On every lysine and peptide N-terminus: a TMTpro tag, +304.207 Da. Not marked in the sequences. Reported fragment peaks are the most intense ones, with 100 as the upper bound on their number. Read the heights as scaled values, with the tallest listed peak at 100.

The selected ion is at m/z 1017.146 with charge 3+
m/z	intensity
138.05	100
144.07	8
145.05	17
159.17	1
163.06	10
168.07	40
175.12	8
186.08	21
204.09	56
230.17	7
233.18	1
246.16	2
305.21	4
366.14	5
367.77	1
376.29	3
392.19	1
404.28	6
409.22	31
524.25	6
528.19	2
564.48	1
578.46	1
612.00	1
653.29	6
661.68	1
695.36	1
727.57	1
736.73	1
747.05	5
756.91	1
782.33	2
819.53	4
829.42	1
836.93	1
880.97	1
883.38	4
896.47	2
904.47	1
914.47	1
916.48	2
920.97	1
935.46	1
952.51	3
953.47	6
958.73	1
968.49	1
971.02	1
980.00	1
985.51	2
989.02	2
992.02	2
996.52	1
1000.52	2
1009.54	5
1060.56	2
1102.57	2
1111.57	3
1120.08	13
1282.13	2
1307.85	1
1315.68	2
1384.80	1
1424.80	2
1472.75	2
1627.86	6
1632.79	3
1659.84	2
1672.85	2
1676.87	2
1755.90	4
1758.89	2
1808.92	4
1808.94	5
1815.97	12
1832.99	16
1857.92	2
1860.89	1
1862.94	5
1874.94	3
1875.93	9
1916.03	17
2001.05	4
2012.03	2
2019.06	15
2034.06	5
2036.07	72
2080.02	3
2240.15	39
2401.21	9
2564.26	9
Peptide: VN[Glycan:HexNAc2Hex5]KTEEDYAR, very likely, 90%
Molecular formula: C113[13C]14H207N19[15N]4O61
Backbone bonds with an ion: 9 of 9
Protein match: Protein CREG1 (Creg1, O88668)
Species: Mus musculus
Stretches of unproven order: none
Annotated peaks: oxonium HexNAc fragment (138.05), oxonium HexNAc fragment (144.07), oxonium HexNAc-2H2O (168.07), y1 (175.12), oxonium HexNAc-H2O (186.08), oxonium HexNAc (204.09), y2 (246.16), whole tag (305.21), oxonium HexHexNAc (366.14), a1 (376.29), y3-17 (392.19), b1 (404.28), y3 (409.22), y4 (524.25), oxonium Hex2HexNAc (528.19), y5 (653.29), Y2^3+ (747.05), y6 (782.33), y7 (883.38), Y2^2+ (1120.08), Y4^2+ (1282.13), y8 (1315.68), Y0 (1832.99), Y1 (2036.07), Y3 (2401.21)

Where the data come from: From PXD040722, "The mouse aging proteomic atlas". The sample analysed here came from Mus musculus. The sample: strain: C57BL/6J; genotype: wild type; mixed in run: ages 6, 15, 24 and 30 months. Digest: trypsin. Acquired on Orbitrap Fusion Lumos.